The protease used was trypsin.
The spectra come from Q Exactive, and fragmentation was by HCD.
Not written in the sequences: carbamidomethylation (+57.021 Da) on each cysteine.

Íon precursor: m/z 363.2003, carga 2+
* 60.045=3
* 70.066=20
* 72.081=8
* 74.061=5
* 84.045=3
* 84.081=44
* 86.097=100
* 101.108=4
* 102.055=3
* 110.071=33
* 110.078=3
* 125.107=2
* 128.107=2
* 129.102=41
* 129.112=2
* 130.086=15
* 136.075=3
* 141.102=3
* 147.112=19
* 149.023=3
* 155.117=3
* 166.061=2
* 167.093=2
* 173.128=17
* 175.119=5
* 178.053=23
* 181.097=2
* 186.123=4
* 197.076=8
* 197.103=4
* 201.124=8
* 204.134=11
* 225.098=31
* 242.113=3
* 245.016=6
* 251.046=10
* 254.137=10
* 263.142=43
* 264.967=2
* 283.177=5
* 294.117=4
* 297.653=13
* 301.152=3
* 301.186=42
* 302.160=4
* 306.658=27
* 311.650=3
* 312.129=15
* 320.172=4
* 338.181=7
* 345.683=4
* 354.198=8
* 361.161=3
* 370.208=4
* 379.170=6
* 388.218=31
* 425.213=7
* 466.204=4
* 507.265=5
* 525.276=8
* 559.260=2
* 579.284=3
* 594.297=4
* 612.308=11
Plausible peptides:
  LSHSPGK (confidence 99%)
Mods: none
Chemical formula: C31H52N10O10
Theoretical neutral mass: 724.3868 Da
Error: -1.0 ppm
Matched intensity: 83%
Bonds covered: 6 of 6
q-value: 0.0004
Specificity: one end was not made by the enzyme
Peak annotations: 60.045 [Imm-S] | 70.066 [Imm-P] | 84.081 [Imm-K-NH3] | 86.097 [Imm-L/I] | 101.108 [Imm-K] | 110.071 [Imm-H] | 129.102 [y1-H2O] | 130.086 [y1-NH3] | 147.112 [y1] | 173.128 [a2] | 186.123 [y2-H2O] | 197.103 [int SH-CO] | 201.124 [b2] | 204.134 [y2] | 225.098 [int SH] | 242.113 [int SPG] | 254.137 [y5-H2O^2] | 263.142 [y5^2] | 283.177 [y3-H2O] | 294.117 [int SHS-H2O] | 297.653 [y6-H2O^2] | 301.186 [y3] | 306.658 [y6^2] | 312.129 [int SHS] | 320.172 [b3-H2O] | 338.181 [b3] | 354.198 [p-H2O^2] | 370.208 [y4-H2O] | 379.170 [int HSPG] | 388.218 [y4] | 425.213 [b4] | 507.265 [y5-H2O] | 525.276 [y5] | 579.284 [b6] | 594.297 [y6-H2O] | 612.308 [y6]